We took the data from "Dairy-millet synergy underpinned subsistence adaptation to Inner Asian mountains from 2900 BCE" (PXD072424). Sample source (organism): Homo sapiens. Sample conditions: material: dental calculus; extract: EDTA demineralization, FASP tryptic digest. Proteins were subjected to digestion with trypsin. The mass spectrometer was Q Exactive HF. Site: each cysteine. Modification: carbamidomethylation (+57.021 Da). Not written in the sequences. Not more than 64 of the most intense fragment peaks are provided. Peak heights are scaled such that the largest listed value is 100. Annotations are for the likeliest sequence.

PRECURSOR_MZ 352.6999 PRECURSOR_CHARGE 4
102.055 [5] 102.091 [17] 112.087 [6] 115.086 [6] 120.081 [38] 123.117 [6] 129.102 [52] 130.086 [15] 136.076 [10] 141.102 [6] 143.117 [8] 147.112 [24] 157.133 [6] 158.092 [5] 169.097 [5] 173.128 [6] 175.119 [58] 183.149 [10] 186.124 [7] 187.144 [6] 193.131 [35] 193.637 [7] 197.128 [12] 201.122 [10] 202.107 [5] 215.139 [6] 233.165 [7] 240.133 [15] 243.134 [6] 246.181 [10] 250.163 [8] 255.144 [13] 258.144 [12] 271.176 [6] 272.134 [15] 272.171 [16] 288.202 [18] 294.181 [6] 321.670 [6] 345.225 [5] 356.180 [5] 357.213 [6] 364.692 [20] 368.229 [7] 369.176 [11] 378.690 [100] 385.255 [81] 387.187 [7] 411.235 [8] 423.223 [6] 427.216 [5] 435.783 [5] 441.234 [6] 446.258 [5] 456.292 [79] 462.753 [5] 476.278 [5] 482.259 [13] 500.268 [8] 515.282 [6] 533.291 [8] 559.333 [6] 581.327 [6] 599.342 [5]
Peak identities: y1 = 175.119, y2 = 272.171, y3 = 385.255, y3^2 = 193.131, y4 = 456.292, b2 = 272.134, b5^2 = 321.670, b6^2 = 378.690, b7^2 = 427.216, y1-NH3 = 158.092, y2-NH3 = 255.144, y3-NH3 = 368.229, internal-PV = 197.128, Imm-R-NH3 = 112.087
Best hit: RN(deam)RN(deam)VNPVALPR (fair, 75%) or RN(deam)RNVN(deam)PVALPR (speculative, 20%)
The fragments leave the site open.
Organism: Homo sapiens